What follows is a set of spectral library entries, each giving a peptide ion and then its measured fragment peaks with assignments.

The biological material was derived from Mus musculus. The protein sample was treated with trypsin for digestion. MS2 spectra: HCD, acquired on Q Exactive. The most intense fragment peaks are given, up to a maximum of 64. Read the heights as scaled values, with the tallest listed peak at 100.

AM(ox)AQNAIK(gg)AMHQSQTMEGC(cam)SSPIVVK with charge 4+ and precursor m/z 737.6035
```
m/z: 219.080; Int: 40 [b2]
m/z: 229.134; Int: 8
m/z: 232.140; Int: 9
m/z: 242.149; Int: 6
m/z: 246.181; Int: 21 [y2]
m/z: 257.126; Int: 6
m/z: 290.116; Int: 16 [b3]
m/z: 298.176; Int: 5 [internal SPI]
m/z: 310.212; Int: 6 [internal PIV]
m/z: 329.092; Int: 7
m/z: 345.249; Int: 21 [y3]
m/z: 347.167; Int: 6
m/z: 370.212; Int: 7
m/z: 418.177; Int: 5 [b4]
m/z: 445.241; Int: 6 [y8^2]
m/z: 476.210; Int: 8
m/z: 484.279; Int: 9
m/z: 532.219; Int: 7 [b5]
m/z: 544.278; Int: 10
m/z: 555.385; Int: 41 [y5]
m/z: 575.270; Int: 7
m/z: 581.286; Int: 6 [b15^3]
m/z: 589.300; Int: 6
m/z: 603.252; Int: 23 [b6]
m/z: 615.315; Int: 8
m/z: 624.797; Int: 10
m/z: 642.418; Int: 28 [y6]
m/z: 672.338; Int: 100
m/z: 700.350; Int: 6
m/z: 716.334; Int: 7 [b7]
m/z: 717.350; Int: 21
m/z: 719.873; Int: 6
m/z: 728.889; Int: 30
m/z: 729.464; Int: 68 [y7]
m/z: 730.450; Int: 28
m/z: 753.871; Int: 8
m/z: 798.594; Int: 6
m/z: 821.378; Int: 7
m/z: 821.647; Int: 8
m/z: 821.896; Int: 7
m/z: 830.418; Int: 7
m/z: 831.414; Int: 8
m/z: 862.406; Int: 8 [b15-H2O^2]
m/z: 862.913; Int: 30
m/z: 871.402; Int: 9 [b15^2]
m/z: 871.910; Int: 26
m/z: 875.973; Int: 9
m/z: 889.483; Int: 18 [y8]
m/z: 890.464; Int: 10
m/z: 946.502; Int: 74 [y9]
m/z: 957.494; Int: 7
m/z: 959.478; Int: 9
m/z: 1016.508; Int: 26
m/z: 1027.483; Int: 7
m/z: 1030.485; Int: 7
m/z: 1057.532; Int: 10 [y10-H2O]
m/z: 1075.543; Int: 43 [y10]
m/z: 1087.551; Int: 9
```
Conf.: confident

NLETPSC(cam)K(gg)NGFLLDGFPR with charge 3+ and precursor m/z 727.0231
```
m/z: 155.117; Int: 9
m/z: 171.113; Int: 3
m/z: 173.129; Int: 2
m/z: 175.119; Int: 4 [y1]
m/z: 183.113; Int: 17
m/z: 185.092; Int: 3 [internal PS]
m/z: 199.180; Int: 4
m/z: 200.139; Int: 100 [a2]
m/z: 211.107; Int: 13 [b2-NH3]
m/z: 213.087; Int: 3 [internal ET-H2O]
m/z: 215.138; Int: 3
m/z: 228.112; Int: 3
m/z: 228.134; Int: 62 [b2]
m/z: 231.097; Int: 5 [internal ET]
m/z: 255.144; Int: 5 [y2-NH3]
m/z: 271.140; Int: 3
m/z: 272.171; Int: 23 [y2]
m/z: 319.140; Int: 3 [internal NGF]
m/z: 327.114; Int: 3 [internal PSC(cam)-H2O]
m/z: 345.120; Int: 3 [internal PSC(cam)]
m/z: 357.176; Int: 28 [b3]
m/z: 419.238; Int: 4 [y3]
m/z: 424.218; Int: 5
m/z: 458.223; Int: 5 [b4]
m/z: 476.260; Int: 70 [y4]
m/z: 587.262; Int: 3 [internal PSC(cam)K(gg)]
m/z: 591.287; Int: 49 [y5]
m/z: 663.324; Int: 5
m/z: 699.431; Int: 3
m/z: 701.308; Int: 4
m/z: 704.372; Int: 49 [y6]
m/z: 731.679; Int: 3
m/z: 731.795; Int: 6
m/z: 812.889; Int: 4 [y13^2]
m/z: 817.458; Int: 38 [y7]
m/z: 852.422; Int: 4
m/z: 852.912; Int: 11 [y14-NH3^2]
m/z: 861.424; Int: 65 [y14^2]
m/z: 903.441; Int: 4 [y15-NH3^2]
m/z: 905.395; Int: 5
m/z: 911.946; Int: 16 [y15^2]
m/z: 930.479; Int: 5
m/z: 964.520; Int: 13 [y8]
m/z: 1001.549; Int: 4
m/z: 1018.479; Int: 6
m/z: 1021.543; Int: 30 [y9]
m/z: 1029.539; Int: 5
m/z: 1030.546; Int: 6
m/z: 1046.570; Int: 3
m/z: 1047.573; Int: 9
m/z: 1135.594; Int: 19 [y10]
m/z: 1377.738; Int: 4 [y11]
m/z: 1624.751; Int: 9
m/z: 2097.821; Int: 4
```
Conf.: confident